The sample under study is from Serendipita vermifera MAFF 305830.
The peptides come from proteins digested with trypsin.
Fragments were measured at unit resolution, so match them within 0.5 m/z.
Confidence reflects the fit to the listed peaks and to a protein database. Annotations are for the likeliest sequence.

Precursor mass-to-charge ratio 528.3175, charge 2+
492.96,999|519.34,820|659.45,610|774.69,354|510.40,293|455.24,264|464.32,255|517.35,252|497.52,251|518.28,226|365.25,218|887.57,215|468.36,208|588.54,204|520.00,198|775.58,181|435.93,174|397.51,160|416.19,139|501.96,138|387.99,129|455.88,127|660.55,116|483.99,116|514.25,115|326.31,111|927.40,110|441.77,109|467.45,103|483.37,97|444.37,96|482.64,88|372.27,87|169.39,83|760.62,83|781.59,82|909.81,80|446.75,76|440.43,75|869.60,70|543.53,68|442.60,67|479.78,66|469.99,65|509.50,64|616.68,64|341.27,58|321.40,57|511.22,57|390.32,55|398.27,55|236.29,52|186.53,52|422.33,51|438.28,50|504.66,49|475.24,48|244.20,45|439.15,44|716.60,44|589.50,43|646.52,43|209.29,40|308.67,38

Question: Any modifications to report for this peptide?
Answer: No reportable modification.

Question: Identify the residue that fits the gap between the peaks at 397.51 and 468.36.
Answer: With a residue mass of 71.04, alanine (A) matches the gap of 70.85.

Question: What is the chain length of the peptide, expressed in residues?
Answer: Number of residues: 10.

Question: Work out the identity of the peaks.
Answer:
416.19 → y3
517.35 → y4
588.54 → y5
659.45 → y6
774.69 → y7
387.99 → y7 2+
887.57 → y8
444.37 → y8 2+
492.96 → y9 2+
169.39 → b2
397.51 → b4
468.36 → b5
869.60 → y8-H2O
519.34 → p-H2O 2+
589.50 → y5 iso1
660.55 → y6 iso1
775.58 → y7 iso1

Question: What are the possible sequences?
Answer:
#1 APLDAATIRK, 0.99

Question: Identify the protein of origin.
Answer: tyrosinase (M408DRAFT_30815, A0A0C3AKS7), residues 463 to 472.

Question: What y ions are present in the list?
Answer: y3, y4, y5, y6, y7, y8 and y9.

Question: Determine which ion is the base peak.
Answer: m/z 492.96 = y9 2+; the last 9 residues (PLDAATIRK), charge 2+.